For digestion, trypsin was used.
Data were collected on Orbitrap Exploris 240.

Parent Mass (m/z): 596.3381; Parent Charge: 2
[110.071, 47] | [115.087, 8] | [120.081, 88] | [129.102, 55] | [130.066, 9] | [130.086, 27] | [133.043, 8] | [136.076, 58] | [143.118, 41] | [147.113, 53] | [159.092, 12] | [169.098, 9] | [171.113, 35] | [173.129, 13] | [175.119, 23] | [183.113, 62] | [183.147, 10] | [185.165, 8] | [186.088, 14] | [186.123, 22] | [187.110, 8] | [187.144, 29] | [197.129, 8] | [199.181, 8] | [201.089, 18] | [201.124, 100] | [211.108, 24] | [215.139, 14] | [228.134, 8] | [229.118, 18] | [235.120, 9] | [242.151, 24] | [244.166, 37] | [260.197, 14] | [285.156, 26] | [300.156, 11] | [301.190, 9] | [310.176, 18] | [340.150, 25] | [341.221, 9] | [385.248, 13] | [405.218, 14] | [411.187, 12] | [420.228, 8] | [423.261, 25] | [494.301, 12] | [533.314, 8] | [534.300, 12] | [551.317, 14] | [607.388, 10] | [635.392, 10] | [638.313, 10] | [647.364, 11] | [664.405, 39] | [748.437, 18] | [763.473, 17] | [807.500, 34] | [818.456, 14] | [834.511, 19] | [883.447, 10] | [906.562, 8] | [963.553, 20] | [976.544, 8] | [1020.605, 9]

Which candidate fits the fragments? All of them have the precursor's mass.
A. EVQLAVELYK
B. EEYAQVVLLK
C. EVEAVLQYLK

Answer: C
Matched b and y ion counts: 5 for A, 2 for B and 9 for C.

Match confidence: highly likely
Marked peaks: 201.124: a2; 136.076: immonium Y; 129.102: y1-H2O; 147.113: y1; 664.405: y5; 130.086: y1-NH3; 340.150: b3-H2O; 423.261: y3; 211.108: b2-H2O; 963.553: y8; 834.511: y7; 229.118: b2; 763.473: y6; 551.317: y4; 260.197: y2; 411.187: b4-H2O; 300.156: int. VEA; 341.221: int. VLQ
Likely co-fragmented peptide: VANVSLLALYK, 2+, precursor 595.86. Ions: 171.113: b2; 285.156: b3; 310.176: y2; 494.301: y4; 807.500: y7; 906.562: y8; 1020.605: y9